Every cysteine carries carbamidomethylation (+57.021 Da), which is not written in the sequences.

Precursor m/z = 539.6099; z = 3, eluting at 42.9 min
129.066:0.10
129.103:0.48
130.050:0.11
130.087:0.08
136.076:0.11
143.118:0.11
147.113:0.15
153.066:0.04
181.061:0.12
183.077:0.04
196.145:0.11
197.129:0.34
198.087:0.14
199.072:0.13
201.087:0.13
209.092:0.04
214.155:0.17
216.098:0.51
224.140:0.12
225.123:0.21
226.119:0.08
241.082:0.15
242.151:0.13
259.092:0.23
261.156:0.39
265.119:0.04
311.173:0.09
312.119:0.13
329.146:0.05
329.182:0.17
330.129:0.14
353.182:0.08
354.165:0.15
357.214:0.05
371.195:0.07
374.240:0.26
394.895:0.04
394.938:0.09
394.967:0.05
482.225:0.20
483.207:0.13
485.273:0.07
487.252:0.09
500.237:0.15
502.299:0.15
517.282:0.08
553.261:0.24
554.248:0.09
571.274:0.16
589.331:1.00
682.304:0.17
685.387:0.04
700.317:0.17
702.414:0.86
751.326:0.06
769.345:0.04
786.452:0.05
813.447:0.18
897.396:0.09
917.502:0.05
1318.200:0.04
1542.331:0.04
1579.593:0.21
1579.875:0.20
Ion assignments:
| m/z | ion |
|---|---|
| 147.113 | y1 |
| 261.156 | y2 |
| 374.240 | y3 |
| 502.299 | y4 |
| 589.331 | y5 |
| 702.414 | y6 |
| 917.502 | y8 |
| 242.151 | b2 |
| 371.195 | b3 |
| 500.237 | b4 |
| 571.274 | b5 |
| 700.317 | b6 |
| 129.103 | y1-H2O |
| 130.087 | y1-NH3 |
| 357.214 | y3-NH3 |
| 485.273 | y4-NH3 |
| 685.387 | y6-NH3 |
| 813.447 | y7-NH3 |
| 224.140 | b2-H2O |
| 225.123 | b2-NH3 |
| 353.182 | b3-H2O |
| 354.165 | b3-NH3 |
| 482.225 | b4-H2O |
| 483.207 | b4-NH3 |
| 553.261 | b5-H2O |
| 554.248 | b5-NH3 |
| 682.304 | b6-H2O |
| 769.345 | b7-H2O |
| 897.396 | b8-H2O |
| 214.155 | a2 |
| 183.077 | int(EA-H2O) |
| 198.087 | int(SQ-H2O) |
| 201.087 | int(EA) |
| 216.098 | int(SQ) |
| 241.082 | int(EE-H2O) |
| 259.092 | int(EE) |
| 311.173 | int(SQL-H2O) |
| 312.119 | int(EEA-H2O) |
| 329.182 | int(SQL) |
| 330.129 | int(EEA) |
Ranked matches:
1) QLEEAESQLSQLNK (0.99)
Chemical formula: C67H113N19O27
Theoretical neutral mass: 1615.8053 Da
Precursor mass error: +1.6 ppm
Share of listed intensity explained: 77%
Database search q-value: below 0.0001
Neutral mass: 1615.808 Da
Order taken from the database: Q1-L2, S7-Q8

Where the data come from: Sampled organism(s): Schistosoma mansoni. Sample conditions: material: esophageal fragment; time: adult, 45 days after mouse infection. Digestion was done with trypsin.